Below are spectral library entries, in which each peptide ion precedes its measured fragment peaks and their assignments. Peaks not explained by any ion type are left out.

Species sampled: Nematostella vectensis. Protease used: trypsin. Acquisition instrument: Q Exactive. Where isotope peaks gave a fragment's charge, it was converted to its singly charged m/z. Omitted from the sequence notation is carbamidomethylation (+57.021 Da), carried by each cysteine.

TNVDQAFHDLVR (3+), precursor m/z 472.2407
-----
#1 101.071;164 <Imm-Q>
#2 110.071;257 <Imm-H>
#3 120.081;305 <Imm-F>
#4 175.119;360 <y1>
#5 188.103;100 <a2>
#6 199.072;166 <b2-17>
#7 216.098;723 <b2>
#8 229.118;112 <int(DL)>
#9 244.093;276 <int(DQ)>
#10 274.187;94 <y2>
#11 315.129;176 <int(DQA)>
#12 343.160;121 <int(VDQ)>
#13 387.271;342 <y3>
#14 484.258;240 <y8-18^2+>
#15 502.298;496 <y4>
#16 639.357;1000 <y5>
#17 786.424;884 <y6>
#18 857.462;779 <y7>
#19 968.497;975 <y8-17>
#20 985.518;277 <y8>
#21 1100.547;882 <y9>
#22 1199.615;345 <y10>
#23 1296.632;196 <y11-17>
-----
Certainty: near certain

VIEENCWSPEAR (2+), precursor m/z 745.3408
-----
#1 159.092;273 <Imm-W>
#2 175.119;253 <y1>
#3 185.165;1000 <a2>
#4 213.160;484 <b2>
#5 227.102;79 <int(PE)>
#6 241.082;67 <int(EE-18)>
#7 246.156;299 <y2>
#8 259.092;82 <int(EE)>
#9 342.202;120 <b3>
#10 472.252;582 <y4>
#11 559.284;733 <y5>
#12 905.395;284 <y7>
#13 1019.430;371 <y8>
#14 1148.478;319 <y9>
#15 1260.500;77 <y10-17>
#16 1277.520;694 <y10>
-----
Certainty: near certain